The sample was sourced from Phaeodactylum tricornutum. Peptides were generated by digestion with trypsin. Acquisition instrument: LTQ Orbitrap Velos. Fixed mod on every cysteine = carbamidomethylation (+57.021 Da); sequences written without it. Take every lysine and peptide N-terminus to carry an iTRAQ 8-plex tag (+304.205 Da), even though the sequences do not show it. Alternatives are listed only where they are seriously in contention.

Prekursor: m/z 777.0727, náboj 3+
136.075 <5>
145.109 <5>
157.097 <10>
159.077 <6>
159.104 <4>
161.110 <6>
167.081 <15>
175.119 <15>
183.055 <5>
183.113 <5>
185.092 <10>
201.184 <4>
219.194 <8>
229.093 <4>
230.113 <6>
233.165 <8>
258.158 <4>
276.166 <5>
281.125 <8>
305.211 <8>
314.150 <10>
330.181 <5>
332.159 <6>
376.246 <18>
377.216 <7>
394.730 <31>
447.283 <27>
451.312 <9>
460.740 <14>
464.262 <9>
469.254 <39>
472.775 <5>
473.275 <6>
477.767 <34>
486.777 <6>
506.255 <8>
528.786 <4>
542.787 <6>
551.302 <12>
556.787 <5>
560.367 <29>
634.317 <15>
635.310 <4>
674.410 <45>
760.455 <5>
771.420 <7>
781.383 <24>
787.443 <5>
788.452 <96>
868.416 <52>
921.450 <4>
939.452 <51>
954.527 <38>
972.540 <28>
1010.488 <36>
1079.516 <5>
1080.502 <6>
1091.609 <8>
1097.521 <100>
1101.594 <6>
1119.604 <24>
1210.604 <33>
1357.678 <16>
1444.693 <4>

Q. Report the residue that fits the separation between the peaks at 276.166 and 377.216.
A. It works out to 101.050, which fits threonine (T) (residue mass 101.048).

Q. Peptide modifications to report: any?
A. Nope.

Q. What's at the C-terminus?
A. It is arginine (R).

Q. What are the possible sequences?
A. AALNNPSFISAASFQETTR
Chance of being right: 0.99
Not ruled out: none in contention

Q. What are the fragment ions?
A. 157.097 (internal PS-CO); 159.077 (internal SA); 167.081 (internal PS-H2O); 175.119 (y1); 185.092 (internal PS); 229.093 (internal NN); 230.113 (internal SAA); 258.158 (y2-H2O); 276.166 (y2); 305.211 (cleaved tag); 314.150 (internal PSF-H2O); 332.159 (internal PSF); 376.246 (b1); 377.216 (y3); 447.283 (b2); 506.255 (y4); 560.367 (b3); 634.317 (y5); 674.410 (b4); 760.455 (a5); 771.420 (b5-NH3); 781.383 (y6); 788.452 (b5); 868.416 (y7); 921.450 (y8-H2O); 939.452 (y8); 954.527 (b7-H2O); 972.540 (b7); 1010.488 (y9); 1079.516 (y10-H2O); 1080.502 (y10-NH3); 1091.609 (a8); 1097.521 (y10); 1101.594 (b8-H2O); 1119.604 (b8); 1210.604 (y11); 1357.678 (y12); 1444.693 (y13)

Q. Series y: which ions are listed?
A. y1, y2, y3, y4, y5, y6, y7, y8, y9, y10, y11, y12 and y13.